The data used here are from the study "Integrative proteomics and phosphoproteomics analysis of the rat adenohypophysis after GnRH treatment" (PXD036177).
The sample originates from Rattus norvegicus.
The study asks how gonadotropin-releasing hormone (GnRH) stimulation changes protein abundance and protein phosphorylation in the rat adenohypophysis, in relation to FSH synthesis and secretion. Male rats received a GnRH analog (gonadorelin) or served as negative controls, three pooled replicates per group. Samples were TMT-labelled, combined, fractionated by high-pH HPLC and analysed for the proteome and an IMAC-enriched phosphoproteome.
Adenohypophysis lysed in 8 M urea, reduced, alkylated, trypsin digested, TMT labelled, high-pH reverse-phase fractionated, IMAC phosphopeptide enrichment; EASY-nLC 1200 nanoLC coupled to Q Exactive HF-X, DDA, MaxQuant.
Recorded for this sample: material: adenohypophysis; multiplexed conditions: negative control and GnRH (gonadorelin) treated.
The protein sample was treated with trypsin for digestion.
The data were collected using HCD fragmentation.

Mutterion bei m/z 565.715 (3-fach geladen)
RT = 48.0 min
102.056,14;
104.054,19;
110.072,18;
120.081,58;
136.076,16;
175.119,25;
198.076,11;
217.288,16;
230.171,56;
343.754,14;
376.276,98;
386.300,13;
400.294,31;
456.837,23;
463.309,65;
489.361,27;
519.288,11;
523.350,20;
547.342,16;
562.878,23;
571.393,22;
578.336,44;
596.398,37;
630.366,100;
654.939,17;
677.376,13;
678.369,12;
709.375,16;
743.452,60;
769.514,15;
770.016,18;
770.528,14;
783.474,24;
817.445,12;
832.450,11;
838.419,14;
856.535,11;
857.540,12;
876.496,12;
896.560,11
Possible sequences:
#1 (tmt)-K(tmt)VILPDLAVLR 0.99
Modifications: a TMT 6/10/11-plex tag on the N-terminus and a TMT 6/10/11-plex tag on K1
Molecular formula: C74[13C]8H145N17[15N]2O18
Matched intensity: 23%
Bonds covered: 6 of 10
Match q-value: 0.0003
Measured neutral mass: 1694.123 Da
Stretches of unproven order: K1-V2, P5-D6, L7-A8, V9-L10
Ions assigned:
102.056,14 = none;
104.054,19 = none;
110.072,18 = none;
120.081,58 = none;
136.076,16 = none;
175.119,25 = y1;
198.076,11 = none;
217.288,16 = none;
230.171,56 = intact tag;
343.754,14 = b2++;
376.276,98 = none;
386.300,13 = none;
400.294,31 = b3++;
456.837,23 = b4++;
463.309,65 = none;
489.361,27 = none;
519.288,11 = none;
523.350,20 = none;
547.342,16 = none;
562.878,23 = b6++;
571.393,22 = y5;
578.336,44 = none;
596.398,37 = none;
630.366,100 = none;
654.939,17 = b8++;
677.376,13 = none;
678.369,12 = none;
709.375,16 = none;
743.452,60 = none;
769.514,15 = none;
770.016,18 = none;
770.528,14 = none;
783.474,24 = y7;
817.445,12 = none;
832.450,11 = none;
838.419,14 = none;
856.535,11 = none;
857.540,12 = none;
876.496,12 = none;
896.560,11 = y8